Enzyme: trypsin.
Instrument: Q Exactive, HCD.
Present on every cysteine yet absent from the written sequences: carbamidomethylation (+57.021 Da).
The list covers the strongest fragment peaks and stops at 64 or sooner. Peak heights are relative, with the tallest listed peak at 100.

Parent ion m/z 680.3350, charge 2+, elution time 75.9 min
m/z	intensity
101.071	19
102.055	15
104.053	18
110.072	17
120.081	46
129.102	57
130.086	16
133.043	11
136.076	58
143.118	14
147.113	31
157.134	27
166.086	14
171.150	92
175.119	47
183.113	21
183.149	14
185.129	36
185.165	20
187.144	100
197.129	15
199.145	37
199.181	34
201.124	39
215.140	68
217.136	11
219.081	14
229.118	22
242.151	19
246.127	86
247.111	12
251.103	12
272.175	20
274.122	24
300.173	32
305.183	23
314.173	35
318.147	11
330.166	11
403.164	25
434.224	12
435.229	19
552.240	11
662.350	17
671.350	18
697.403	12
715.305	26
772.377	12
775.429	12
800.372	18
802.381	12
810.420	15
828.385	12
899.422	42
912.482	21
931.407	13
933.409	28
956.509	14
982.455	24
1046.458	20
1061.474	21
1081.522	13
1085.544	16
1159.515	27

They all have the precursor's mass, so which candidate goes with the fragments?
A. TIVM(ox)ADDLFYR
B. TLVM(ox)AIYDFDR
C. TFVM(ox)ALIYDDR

B; TLVM(ox)AIYDFDR. Matches (b and y ions) = 5 for A, 7 for B and 1 for C.

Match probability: 0.99
Peak annotations: imm(M) = 104.053; imm(F) = 120.081; imm(Y) = 136.076; y1 = 175.119; a2 = 187.144; b2-H2O = 197.129; b2 = 215.140; int(VM(ox)A) = 318.147; y4 = 552.240; y5 = 715.305; y6 = 828.385; y7 = 899.422; y8-CH4SO = 982.455; y8 = 1046.458; y9-CH4SO = 1081.522